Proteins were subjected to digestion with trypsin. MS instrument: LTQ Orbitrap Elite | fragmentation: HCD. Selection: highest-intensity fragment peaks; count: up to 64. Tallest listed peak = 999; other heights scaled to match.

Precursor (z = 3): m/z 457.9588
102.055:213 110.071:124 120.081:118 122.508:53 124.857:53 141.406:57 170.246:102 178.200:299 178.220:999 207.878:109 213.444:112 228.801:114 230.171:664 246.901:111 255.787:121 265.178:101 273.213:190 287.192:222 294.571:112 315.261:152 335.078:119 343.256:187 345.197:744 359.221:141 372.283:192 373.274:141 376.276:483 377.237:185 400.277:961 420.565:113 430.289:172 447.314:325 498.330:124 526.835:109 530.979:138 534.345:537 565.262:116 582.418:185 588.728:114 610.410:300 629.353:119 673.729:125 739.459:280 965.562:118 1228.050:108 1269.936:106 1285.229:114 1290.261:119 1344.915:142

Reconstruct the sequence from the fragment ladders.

The 3+ precursor at m/z 457.9588 corresponds to a neutral mass of 1370.855 Da.

y ions read from the C-terminal end; the starting point is water plus a proton (19.018):
y1 376.276: +357.258 = K(+229.16)
y2 447.314: +71.038 = A
y3 534.345: +87.031 = S
Last y ion to MH+: 837.52 = a stretch of undetermined residues

The b ladder begins at 1.007 (a proton) and is read from the N-terminus:
b1 287.192: +286.185 = G with the terminal +229.16
b2 400.277: +113.085 = L/I
b4 610.410: +210.133 = a gap that fits L/I + P (order open)
b5 739.459: +129.049 = E

Between the cleavages of b 739.459 and y 534.345, by the precursor mass: 99.07 = V

Reading, N- to C-terminus: [TMT6plex]-GL<gap 210.133>EVSAK[TMT6plex] (unresolved stretches are given as masses). Any L could be I.

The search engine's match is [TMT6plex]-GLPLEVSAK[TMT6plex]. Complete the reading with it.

PL weighs 210.137, for the gap of 210.133.
The peptide's calculated mass is 1370.854 Da.

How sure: 99%
Explained peaks:
m/z 102.055: E immonium
m/z 230.171: intact tag
m/z 287.192: b1
m/z 372.283: a2
m/z 376.276: y1
m/z 400.277: b2
m/z 430.289: y2-NH3
m/z 447.314: y2
m/z 534.345: y3
m/z 582.418: a4
m/z 610.410: b4
m/z 739.459: b5